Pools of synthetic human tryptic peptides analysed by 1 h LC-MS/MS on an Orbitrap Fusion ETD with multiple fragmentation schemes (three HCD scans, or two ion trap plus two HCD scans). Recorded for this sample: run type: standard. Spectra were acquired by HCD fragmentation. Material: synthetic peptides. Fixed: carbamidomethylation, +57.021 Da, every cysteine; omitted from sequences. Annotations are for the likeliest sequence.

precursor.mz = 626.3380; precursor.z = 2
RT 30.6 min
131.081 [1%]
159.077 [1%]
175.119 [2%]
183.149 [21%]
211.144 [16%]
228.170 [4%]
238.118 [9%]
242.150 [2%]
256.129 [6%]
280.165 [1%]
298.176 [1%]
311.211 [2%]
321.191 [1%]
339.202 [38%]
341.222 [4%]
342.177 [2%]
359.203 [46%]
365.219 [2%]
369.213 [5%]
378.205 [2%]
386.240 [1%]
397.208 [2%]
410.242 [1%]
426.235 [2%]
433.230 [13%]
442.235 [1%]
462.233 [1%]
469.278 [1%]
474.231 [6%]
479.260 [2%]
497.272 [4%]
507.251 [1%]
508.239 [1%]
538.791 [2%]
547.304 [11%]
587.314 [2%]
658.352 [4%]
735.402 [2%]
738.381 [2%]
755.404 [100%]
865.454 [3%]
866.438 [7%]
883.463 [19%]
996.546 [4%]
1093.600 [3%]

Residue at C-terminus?
R, arginine.

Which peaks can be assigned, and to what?
y1 = 175.119, y3 = 359.203, y4 = 474.231, y5 = 587.314, y6 = 658.352, y7 = 755.404, y7^2 = 378.205, y8 = 883.463, y8^2 = 442.235, y9 = 996.546, y10 = 1093.600, y10^2 = 547.304, b2 = 159.077, b3 = 256.129, b4 = 369.213, b5 = 497.272, y3-17 = 342.177, y7-17 = 738.381, y8-18 = 865.454, y8-17 = 866.438, y8-18^2 = 433.230, y10-17^2 = 538.791, b3-18 = 238.118, b5-18 = 479.260, a2 = 131.081, a5 = 469.278, internal PI-28 = 183.149, internal PI = 211.144, internal IQ = 242.150, internal SPI-18 = 280.165, internal SPI = 298.176, internal PIQ = 339.202, internal PALD = 397.208, internal IQPA = 410.242, internal SPIQ = 426.235

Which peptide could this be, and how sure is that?
ASPIQPALDPSR, very high, 99%

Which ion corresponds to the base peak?
m/z 755.404: y7, the last 7 residues (PALDPSR), charge 1+.

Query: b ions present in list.
b2, b3, b4 and b5.

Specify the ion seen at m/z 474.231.
The peak at m/z 474.231 comes from y4, that is, the last 4 residues (DPSR), charge 1+.

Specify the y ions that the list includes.
y1, y3, y4, y5, y6, y7, y8, y9 and y10.